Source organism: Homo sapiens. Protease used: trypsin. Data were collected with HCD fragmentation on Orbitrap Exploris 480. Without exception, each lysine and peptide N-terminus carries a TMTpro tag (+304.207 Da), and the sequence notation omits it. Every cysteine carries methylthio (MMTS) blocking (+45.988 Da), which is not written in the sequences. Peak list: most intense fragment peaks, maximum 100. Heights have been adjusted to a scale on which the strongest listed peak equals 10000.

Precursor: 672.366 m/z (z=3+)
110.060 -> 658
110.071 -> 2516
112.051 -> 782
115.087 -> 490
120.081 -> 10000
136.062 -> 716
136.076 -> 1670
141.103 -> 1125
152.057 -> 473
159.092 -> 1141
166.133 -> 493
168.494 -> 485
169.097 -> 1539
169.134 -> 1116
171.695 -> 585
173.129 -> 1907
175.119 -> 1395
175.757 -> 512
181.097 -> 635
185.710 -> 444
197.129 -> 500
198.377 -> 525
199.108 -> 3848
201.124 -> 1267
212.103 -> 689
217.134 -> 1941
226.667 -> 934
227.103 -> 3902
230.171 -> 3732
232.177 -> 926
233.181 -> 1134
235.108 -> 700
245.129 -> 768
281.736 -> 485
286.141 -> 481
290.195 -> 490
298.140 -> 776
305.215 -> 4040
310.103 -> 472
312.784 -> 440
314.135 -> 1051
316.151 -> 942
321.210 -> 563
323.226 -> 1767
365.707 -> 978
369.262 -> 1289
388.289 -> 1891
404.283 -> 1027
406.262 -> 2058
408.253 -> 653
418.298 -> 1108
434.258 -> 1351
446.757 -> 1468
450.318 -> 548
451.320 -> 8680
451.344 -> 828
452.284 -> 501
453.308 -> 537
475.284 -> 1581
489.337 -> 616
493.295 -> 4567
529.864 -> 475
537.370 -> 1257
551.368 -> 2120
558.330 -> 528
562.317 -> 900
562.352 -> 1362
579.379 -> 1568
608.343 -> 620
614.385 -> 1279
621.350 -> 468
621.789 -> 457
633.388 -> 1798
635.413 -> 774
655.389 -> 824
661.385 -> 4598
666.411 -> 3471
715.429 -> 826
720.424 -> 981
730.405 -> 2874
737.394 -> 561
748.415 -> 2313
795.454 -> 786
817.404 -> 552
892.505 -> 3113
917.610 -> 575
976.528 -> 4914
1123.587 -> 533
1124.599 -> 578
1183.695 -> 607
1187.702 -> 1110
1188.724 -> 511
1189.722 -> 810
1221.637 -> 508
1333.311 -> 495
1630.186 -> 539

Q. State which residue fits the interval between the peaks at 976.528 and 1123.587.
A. gap=147.059; residue=phenylalanine (F); residue mass=147.068

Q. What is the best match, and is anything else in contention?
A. TSPASLDFPESQK
How sure: confident, 99%
Other candidates: none close

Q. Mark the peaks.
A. 120.081 [immonium F]; 290.195 [y2^2+]; 298.140 [int. SLD-18]; 305.215 [tag ion]; 314.135 [int. PES]; 316.151 [int. SLD]; 406.262 [b1]; 446.757 [y5^2+]; 451.320 [y1]; 475.284 [b2-18]; 493.295 [b2]; 562.352 [a3]; 579.379 [y2]; 633.388 [a4]; 661.385 [b4]; 666.411 [y3]; 720.424 [a5]; 730.405 [b5-18]; 748.415 [b5]; 795.454 [y4]; 892.505 [y5]; 976.528 [b7]; 1123.587 [b8]; 1124.599 [b8 M+1]

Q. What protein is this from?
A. Chromosome alignment-maintaining phosphoprotein 1 (CHAMP1, Q96JM3), residues 458 to 470.